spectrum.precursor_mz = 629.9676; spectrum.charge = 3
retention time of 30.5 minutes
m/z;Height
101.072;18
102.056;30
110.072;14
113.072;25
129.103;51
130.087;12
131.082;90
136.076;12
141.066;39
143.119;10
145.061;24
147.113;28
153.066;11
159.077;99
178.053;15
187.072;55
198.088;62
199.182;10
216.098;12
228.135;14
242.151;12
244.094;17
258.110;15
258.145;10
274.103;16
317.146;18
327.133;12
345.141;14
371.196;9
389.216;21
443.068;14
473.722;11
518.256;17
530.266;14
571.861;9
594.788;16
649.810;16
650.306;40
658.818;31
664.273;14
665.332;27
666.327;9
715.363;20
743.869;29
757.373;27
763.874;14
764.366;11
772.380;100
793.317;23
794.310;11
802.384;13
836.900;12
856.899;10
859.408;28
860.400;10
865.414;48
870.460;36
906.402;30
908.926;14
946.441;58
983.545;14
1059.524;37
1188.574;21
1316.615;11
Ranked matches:
#1 ASGEGGLQELSGHFENQK (0.99)
Elemental formula: C79H122N24O30; Error: +2.7 ppm; Organism: Homo sapiens; Order taken from the database: N16-Q17
Interpreted peaks:
- y1, 147.113
- y3, 389.216
- y4, 518.256
- y5, 665.332
- y6, 802.384
- y7, 859.408
- y8, 946.441
- y8²⁺, 473.722
- y9, 1059.524
- y9²⁺, 530.266
- y10, 1188.574
- y10²⁺, 594.788
- y11, 1316.615
- y11²⁺, 658.818
- y12²⁺, 715.363
- y13²⁺, 743.869
- y14²⁺, 772.380
- y15²⁺, 836.900
- y16²⁺, 865.414
- y17²⁺, 908.926
- b2, 159.077
- b3, 216.098
- b4, 345.141
- y1-H2O, 129.103
- y1-NH3, 130.087
- y2-NH3, 258.145
- y11-H2O²⁺, 649.810
- y11-NH3²⁺, 650.306
- y14-NH3²⁺, 763.874
- y16-NH3²⁺, 856.899
- b2-H2O, 141.066
- b3-H2O, 198.088
- b4-H2O, 327.133
- a2, 131.082
- a4, 317.146
- internal SG, 145.061
- internal GE, 187.072
- internal GGL, 228.135
- internal LQ, 242.151
- internal EN, 244.094
- internal QE, 258.110
- internal SGE, 274.103
- internal LQE, 371.196
- immonium Q, 101.072
- immonium E, 102.056
- immonium H, 110.072

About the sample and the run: Organism(s): Homo sapiens. The sample: strain: HUVEC; material: endothelial cell lysate immunoprecipitate; treatment: VEGF; time: 10 min; extract: control IP (mouse IgG); method: nanoLC-MS/MS Q Exactive, label-free DDA. The method of fragmentation was HCD.